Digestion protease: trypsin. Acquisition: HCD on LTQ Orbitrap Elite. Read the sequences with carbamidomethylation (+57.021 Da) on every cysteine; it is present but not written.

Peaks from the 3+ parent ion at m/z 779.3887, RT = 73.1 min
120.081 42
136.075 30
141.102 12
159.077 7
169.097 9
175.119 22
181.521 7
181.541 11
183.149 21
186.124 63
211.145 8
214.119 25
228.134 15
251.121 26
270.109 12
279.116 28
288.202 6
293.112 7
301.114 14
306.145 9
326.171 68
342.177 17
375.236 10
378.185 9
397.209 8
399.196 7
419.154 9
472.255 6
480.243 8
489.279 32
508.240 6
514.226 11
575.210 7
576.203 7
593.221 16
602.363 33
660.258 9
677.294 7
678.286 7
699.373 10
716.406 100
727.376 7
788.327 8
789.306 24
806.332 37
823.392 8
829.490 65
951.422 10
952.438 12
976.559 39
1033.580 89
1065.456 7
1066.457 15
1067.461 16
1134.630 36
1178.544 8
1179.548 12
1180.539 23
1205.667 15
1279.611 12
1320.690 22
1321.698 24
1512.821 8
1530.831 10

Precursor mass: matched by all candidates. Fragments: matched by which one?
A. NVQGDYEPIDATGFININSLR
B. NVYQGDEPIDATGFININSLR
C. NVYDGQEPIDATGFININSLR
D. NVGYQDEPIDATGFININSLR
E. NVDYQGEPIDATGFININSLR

The answer is A. Matched ions (b and y): 19 for A, 16 for B, 16 for C, 16 for D and 16 for E.

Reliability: confident, 99%
Peak identities:
y6+ 716.406
y9+ 1033.580
internal PID 326.171
y7+ 829.490
a2+ 186.124
immonium F 120.081
y8+ 976.559
b7+ 806.332
y10+ 1134.630
y5+ 602.363
y4+ 489.279
immonium Y 136.075
b2+ 214.119
y12+ iso1 1321.698
b7-NH3+ 789.306
y12+ 1320.690
y1+ 175.119
internal PI-CO 183.149
b3+ 342.177
internal VQ 228.134
y11+ 1205.667
internal QGD 301.114
b5+ 514.226
y3+ 375.236
y14+ 1530.831
y6-NH3+ 699.373
internal TGF 306.145
b6-NH3+ 660.258
internal PI 211.145
b7-H2O+ 788.327
internal PIDA 397.209
y14-H2O+ 1512.821
b6+ 677.294
internal TG 159.077
b4+ 399.196
internal YE 293.112
y2+ 288.202
y4-NH3+ 472.255